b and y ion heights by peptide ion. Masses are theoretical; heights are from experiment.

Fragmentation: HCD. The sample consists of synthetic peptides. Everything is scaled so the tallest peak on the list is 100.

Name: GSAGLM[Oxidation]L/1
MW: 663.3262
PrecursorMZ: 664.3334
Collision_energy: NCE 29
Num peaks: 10
132.102 15 y1
216.098 2 b3
273.119 7 b4
279.137 100 y2
386.203 28 b5
392.221 16 y3
449.243 19 y4
520.280 26 y5
533.239 36 b6
607.312 6 y6

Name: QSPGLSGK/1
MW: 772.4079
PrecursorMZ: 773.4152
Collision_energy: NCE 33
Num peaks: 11
147.113 3 y1
204.134 7 y2
216.098 2 b2
291.166 29 y3
370.172 2 b4
404.250 7 y4
461.272 7 y5
483.256 2 b5
558.325 100 y6
627.310 4 b7
645.357 8 y7

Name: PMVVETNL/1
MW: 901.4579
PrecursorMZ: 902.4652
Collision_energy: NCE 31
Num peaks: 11
229.101 61 b2
246.145 4 y2
328.169 100 b3
347.193 6 y3
427.237 32 b4
476.235 2 y4
556.280 21 b5
575.304 2 y5
657.328 8 b6
674.372 1 y6
771.371 3 b7

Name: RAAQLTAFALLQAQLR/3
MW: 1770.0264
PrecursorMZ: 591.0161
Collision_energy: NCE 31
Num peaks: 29
175.119 19 y1
288.203 11 y2
299.183 8 b3
308.182 2 y5^2
321.190 8 b6^2
356.709 10 b7^2
364.724 4 y6^2
416.262 20 y3
427.241 11 b4
430.243 24 b8^2
465.761 25 b9^2
487.299 62 y4
522.303 5 b10^2
540.325 10 b5
578.846 3 b11^2
615.357 100 y5
616.362 39 y11^2
641.373 12 b6
678.393 4 b13^2
712.410 72 b7
728.441 81 y6
841.525 43 y7
859.478 34 b8
912.562 28 y8
930.516 68 b9
1043.600 34 b10
1059.631 10 y9
1130.668 6 y10
1156.684 5 b11

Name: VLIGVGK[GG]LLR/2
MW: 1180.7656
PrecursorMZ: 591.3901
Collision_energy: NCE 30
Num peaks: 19
175.119 8 y1
213.160 58 b2
288.203 7 y2
326.244 4 b3
350.727 2 y5^2
383.265 11 b4
400.261 6 y6^2
401.287 4 y3
428.772 7 y7^2
482.334 3 b5
485.314 57 y8^2
541.856 7 y9^2
643.425 4 y4
700.446 51 y5
781.493 2 b7
799.515 15 y6
856.536 100 y7
969.620 67 y8
1082.704 3 y9

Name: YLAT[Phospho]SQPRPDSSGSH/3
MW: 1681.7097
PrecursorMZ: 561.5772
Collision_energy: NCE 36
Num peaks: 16
156.077 100 y1
243.109 19 y2
277.155 29 b2
300.130 8 y3
387.162 6 y4
421.691 2 y8^2
470.218 26 y9^2
474.194 15 y5
534.247 5 y10^2
577.763 24 y11^2
668.270 5 y12^2
686.274 13 y7
842.375 2 y8
939.428 31 y9
1067.486 7 y10
1154.518 17 y11

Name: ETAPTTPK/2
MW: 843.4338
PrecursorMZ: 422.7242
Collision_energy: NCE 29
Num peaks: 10
147.113 5 y1
231.098 4 b2
244.166 40 y2
272.160 100 y5^2
307.679 6 y6^2
345.213 12 y3
446.261 14 y4
543.314 66 y5
614.351 21 y6
715.398 3 y7

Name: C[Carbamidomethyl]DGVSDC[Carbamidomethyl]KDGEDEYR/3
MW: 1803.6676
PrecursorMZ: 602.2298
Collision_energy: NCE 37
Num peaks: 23
175.119 17 y1
276.065 43 b2
333.086 62 b3
338.182 51 y2
432.155 4 b4
467.225 35 y3
506.223 12 y8^2
519.187 5 b5
582.252 24 y4
586.238 34 y9^2
634.214 1 b6
643.751 7 y10^2
687.267 30 y11^2
711.294 9 y5
736.802 2 y12^2
765.312 11 y13^2
768.316 87 y6
822.826 5 y14^2
883.343 100 y7
1011.438 23 y8
1171.468 10 y9
1286.495 5 y10
1373.527 9 y11

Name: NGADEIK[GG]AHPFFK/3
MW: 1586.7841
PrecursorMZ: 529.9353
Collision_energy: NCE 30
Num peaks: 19
147.113 21 y1
172.072 40 b2
243.109 19 b3
269.655 4 y4^2
294.181 20 y2
373.703 6 y6^2
441.250 9 y3
494.772 29 y7^2
538.302 79 y4
551.314 46 y8^2
615.835 25 y9^2
673.349 100 y10^2
675.361 23 y5
708.867 43 y11^2
721.347 3 b12^2
737.378 65 y12^2
746.398 39 y6
988.536 27 y7
1101.620 8 y8

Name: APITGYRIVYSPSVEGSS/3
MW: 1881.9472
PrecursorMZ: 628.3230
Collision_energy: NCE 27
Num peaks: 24
106.050 63 y1
169.097 51 b2
193.082 52 y2
250.103 16 y3
282.181 27 b3
379.146 21 y4
383.229 16 b4
436.753 13 b8^2
486.287 14 b9^2
567.819 10 b10^2
611.335 36 b11^2
659.861 17 b12^2
662.299 10 y7
703.377 100 b13^2
752.912 38 b14^2
817.433 27 b15^2
845.944 36 b16^2
872.499 14 b8
889.460 13 b17^2
971.567 27 b9
1124.547 10 y11
1134.631 30 b10
1221.663 46 b11
1405.747 8 b13

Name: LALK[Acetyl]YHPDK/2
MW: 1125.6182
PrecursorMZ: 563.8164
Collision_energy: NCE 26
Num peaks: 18
147.113 6 y1
185.128 40 b2
262.140 4 y2
298.213 7 b3
359.193 55 y3
415.214 7 y6^2
468.318 10 b4
471.756 100 y7^2
490.764 2 b8^2
496.251 16 y4
507.274 52 y8^2
631.381 4 b5
659.315 46 y5
768.440 25 b6
829.420 52 y6
942.504 71 y7
980.520 5 b8
1013.541 24 y8

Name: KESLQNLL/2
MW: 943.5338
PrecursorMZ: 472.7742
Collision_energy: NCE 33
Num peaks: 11
132.102 47 y1
245.186 12 y2
258.145 9 b2
293.663 10 b5^2
345.177 8 b3
350.685 9 b6^2
407.227 12 b7^2
458.261 45 b4
586.320 50 b5
700.362 100 b6
813.446 19 b7